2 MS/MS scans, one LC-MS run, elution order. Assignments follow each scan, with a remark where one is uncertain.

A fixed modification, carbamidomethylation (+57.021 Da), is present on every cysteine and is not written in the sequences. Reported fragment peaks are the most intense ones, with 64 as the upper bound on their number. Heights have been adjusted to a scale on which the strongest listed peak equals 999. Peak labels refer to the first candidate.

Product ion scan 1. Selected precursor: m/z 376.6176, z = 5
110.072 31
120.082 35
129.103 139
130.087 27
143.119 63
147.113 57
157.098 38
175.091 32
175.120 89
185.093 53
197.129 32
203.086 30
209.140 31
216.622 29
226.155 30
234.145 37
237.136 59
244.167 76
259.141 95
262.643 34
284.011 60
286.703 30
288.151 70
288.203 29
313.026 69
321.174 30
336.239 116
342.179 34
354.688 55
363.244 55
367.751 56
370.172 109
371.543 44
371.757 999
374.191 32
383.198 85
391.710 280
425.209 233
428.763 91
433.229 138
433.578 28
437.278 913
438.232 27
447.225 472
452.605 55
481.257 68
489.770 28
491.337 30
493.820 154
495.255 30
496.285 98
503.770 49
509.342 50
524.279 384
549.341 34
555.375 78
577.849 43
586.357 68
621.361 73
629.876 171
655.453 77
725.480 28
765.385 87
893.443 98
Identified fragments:
| m/z | ion |
|---|---|
| 110.072 | immonium H |
| 157.098 | internal PS-CO |
| 175.091 | internal MA-CO |
| 175.120 | y1 |
| 185.093 | internal PS |
| 197.129 | internal VP |
| 203.086 | internal MA |
| 209.140 | internal HV-CO |
| 237.136 | internal HV |
| 262.643 | b4 2+ |
| 286.703 | y4 2+ |
| 288.151 | b2 |
| 288.203 | y2 |
| 336.239 | y5 2+ |
| 354.688 | b6 2+ |
| 363.244 | y6-NH3 2+ |
| 370.172 | internal PSGQ |
| 371.757 | y6 2+ |
| 374.191 | b7-H2O 2+ |
| 383.198 | b7 2+ |
| 425.209 | b3 |
| 428.763 | y7-NH3 2+ |
| 437.278 | y7 2+ |
| 447.225 | b8 2+ |
| 452.605 | y12 3+ |
| 493.820 | y8 2+ |
| 495.255 | b9-NH3 2+ |
| 496.285 | a4 |
| 503.770 | b9 2+ |
| 524.279 | b4 |
| 549.341 | y9-NH3 2+ |
| 555.375 | y4-NH3 |
| 577.849 | y10-NH3 2+ |
| 586.357 | y10 2+ |
| 621.361 | y11-NH3 2+ |
| 629.876 | y11 2+ |
| 725.480 | y6-NH3 |
| 765.385 | b7 |
| 893.443 | b8 |
Rank 1: MRHVPSGQIMAVKRIR (confidence 0.99)
Modifications: none | Chemical formula: C80H143N29O19S2 | Precursor mass error: -2.1 ppm | From protein: Dual specificity mitogen-activated protein kinase kinase 6 (MAP2K6, P52564) | Residues whose order the peaks leave open: M1-R2, K13-R14

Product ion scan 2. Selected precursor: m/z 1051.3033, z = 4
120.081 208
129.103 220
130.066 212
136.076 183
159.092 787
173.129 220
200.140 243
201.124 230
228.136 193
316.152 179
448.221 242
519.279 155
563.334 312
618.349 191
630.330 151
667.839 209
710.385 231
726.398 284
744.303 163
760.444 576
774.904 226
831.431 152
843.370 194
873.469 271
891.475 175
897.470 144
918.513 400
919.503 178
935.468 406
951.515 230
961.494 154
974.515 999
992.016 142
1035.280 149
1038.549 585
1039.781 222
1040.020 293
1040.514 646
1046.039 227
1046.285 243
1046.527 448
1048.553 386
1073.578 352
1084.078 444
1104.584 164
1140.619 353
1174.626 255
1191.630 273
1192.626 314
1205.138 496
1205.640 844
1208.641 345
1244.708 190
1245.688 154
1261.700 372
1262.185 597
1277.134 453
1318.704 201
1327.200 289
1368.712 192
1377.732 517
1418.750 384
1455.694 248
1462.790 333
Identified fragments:
| m/z | ion |
|---|---|
| 120.081 | immonium F |
| 129.103 | y1-H2O |
| 136.076 | immonium Y |
| 159.092 | immonium W |
| 316.152 | internal SDI |
| 760.444 | y6 |
| 897.470 | b16 2+ |
| 918.513 | y8 |
| 935.468 | y15 2+ |
| 992.016 | y16 2+ |
| 1040.020 | y17-NH3 2+ |
| 1040.514 | y17-NH3 2+ iso1 |
| 1048.553 | y17 2+ |
| 1084.078 | y18 2+ |
| 1104.584 | y9 |
| 1140.619 | y19 2+ |
| 1191.630 | y10 |
| 1192.626 | y10 iso1 |
| 1205.138 | y20 2+ |
| 1205.640 | y20 2+ iso1 |
| 1261.700 | y21 2+ |
| 1318.704 | b23 2+ |
| 1327.200 | y22 2+ |
| 1368.712 | y23-H2O 2+ |
| 1377.732 | y23 2+ |
| 1462.790 | y25 2+ |
Rank 1: [+42.0106]-GYSVKSDIWSLGITMIELAILRFPYDSWGTPFQQLK (confidence 0.60) or GYSVK[+42.0106]SDIWSLGITMIELAILRFPYDSWGTPFQQLK (confidence 0.30)
From protein: Dual specificity mitogen-activated protein kinase kinase 6 (MAP2K6, P52564)

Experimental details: This one is from Homo sapiens. Proteins were subjected to digestion with trypsin. Precursor fragmentation: HCD.